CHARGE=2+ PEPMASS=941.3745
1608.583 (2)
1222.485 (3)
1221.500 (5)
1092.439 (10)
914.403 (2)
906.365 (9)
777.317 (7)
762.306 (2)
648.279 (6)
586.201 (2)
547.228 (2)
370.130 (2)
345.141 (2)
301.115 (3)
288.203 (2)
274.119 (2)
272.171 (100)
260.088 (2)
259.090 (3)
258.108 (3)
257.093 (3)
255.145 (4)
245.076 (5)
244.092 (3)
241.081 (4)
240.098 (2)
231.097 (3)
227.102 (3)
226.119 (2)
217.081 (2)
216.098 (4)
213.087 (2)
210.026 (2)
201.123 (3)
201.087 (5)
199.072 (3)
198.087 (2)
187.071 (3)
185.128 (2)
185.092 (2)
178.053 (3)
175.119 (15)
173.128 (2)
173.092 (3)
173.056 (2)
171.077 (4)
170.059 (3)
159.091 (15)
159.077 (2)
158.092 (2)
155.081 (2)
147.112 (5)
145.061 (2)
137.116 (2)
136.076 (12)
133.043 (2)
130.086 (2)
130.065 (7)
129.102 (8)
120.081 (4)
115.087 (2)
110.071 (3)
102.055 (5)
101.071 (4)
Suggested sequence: WSDGSQEWEETC[+57.0215]DPR
Assignment confidence: firm
Close rivals: none
Calculated monoisotopic mass: 1880.7272 Da
Explained intensity: 64%
Bond coverage: 8 of 14
From protein: Calpain-13 (CAPN13, Q6MZZ7)
Taxon: Homo sapiens
Precursor neutral mass: 1880.734 Da
Matched peaks: immonium Q (101.07), immonium E (102.06), immonium C(cam) (133.04), int GS (145.06), y1-NH3+ (158.09), immonium W (159.09), int DG (173.06), y1+ (175.12), int DP-CO (185.09), int SQ-H2O (198.09), int DP (213.09), int SQ (216.10), int ET (231.10), int QE-H2O (240.10), int EE-H2O (241.08), y2-NH3+ (255.15), int QE (258.11), int EE (259.09), int SDG (260.09), y2+ (272.17), b2+ (274.12), int SQE (345.14), y4+ (547.23), y5+ (648.28), y6+ (777.32), y7+ (906.37), y8+ (1092.44)

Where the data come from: Sample organism: Homo sapiens. The sample: material: breast tumour tissue (FFPE) spiked with super-SILAC mix. Proteins were proteolysed with trypsin. Fragmentation = HCD.